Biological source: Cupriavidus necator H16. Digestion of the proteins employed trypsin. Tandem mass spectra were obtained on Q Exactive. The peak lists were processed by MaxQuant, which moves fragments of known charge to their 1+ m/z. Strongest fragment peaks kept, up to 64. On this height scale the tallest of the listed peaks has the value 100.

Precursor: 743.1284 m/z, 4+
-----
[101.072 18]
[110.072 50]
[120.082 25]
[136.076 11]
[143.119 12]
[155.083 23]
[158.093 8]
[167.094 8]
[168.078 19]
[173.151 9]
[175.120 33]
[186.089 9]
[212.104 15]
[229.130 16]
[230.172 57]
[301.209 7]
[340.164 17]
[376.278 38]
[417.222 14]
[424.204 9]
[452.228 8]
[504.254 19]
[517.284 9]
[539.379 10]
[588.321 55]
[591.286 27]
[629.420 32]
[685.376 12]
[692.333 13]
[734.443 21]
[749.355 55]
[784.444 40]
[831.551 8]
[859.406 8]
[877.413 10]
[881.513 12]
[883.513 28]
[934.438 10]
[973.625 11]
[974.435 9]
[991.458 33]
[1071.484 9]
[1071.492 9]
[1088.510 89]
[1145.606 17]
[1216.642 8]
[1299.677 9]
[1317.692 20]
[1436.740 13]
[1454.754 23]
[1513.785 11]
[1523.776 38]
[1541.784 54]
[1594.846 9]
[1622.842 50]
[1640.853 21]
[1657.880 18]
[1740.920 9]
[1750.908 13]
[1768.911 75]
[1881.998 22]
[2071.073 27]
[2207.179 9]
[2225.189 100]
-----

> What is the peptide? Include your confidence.
[TMT6plex]-ETGAPVVFDATHSVQLPGGQGTSSGGQR
Estimated probability: 0.99
Not ruled out: none

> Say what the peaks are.
y1+ = 175.120; y4+ = 417.222; y5+ = 504.254; y6+ = 591.286; y7+ = 692.333; y8+ = 749.355; y9+ = 877.413; y10+ = 934.438; y11+ = 991.458; y12+ = 1088.510; b3+ = 517.284; b4+ = 588.321; b5+ = 685.376; b6+ = 784.444; b7+ = 883.513; b9+ = 1145.606; b10+ = 1216.642; b11+ = 1317.692; b12+ = 1454.754; b13+ = 1541.784; b14+ = 1640.853; b15+ = 1768.911; b16+ = 1881.998; y1-NH3+ = 158.093; y9-H2O+ = 859.406; y11-NH3+ = 974.435; y12-NH3+ = 1071.484; b11-H2O+ = 1299.677; b12-H2O+ = 1436.740; b13-H2O+ = 1523.776; b14-H2O+ = 1622.842; b15-H2O+ = 1750.908; a13+ = 1513.785; a15+ = 1740.920; internal PG = 155.083; internal GQ = 186.089; internal PGG = 212.104; internal PGGQ = 340.164; internal HSVQ = 452.228; immonium Q = 101.072; immonium H = 110.072; immonium F = 120.082; intact tag = 230.172

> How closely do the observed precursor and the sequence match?
By calculation the m/z is 743.1283, which means an error of +0.1 ppm.

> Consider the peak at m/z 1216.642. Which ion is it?
It is b10+ at m/z 1216.642: the first 10 residues (ETGAPVVFDA), charge 1+.

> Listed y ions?
y1, y4, y5, y6, y7, y8, y9, y10, y11 and y12.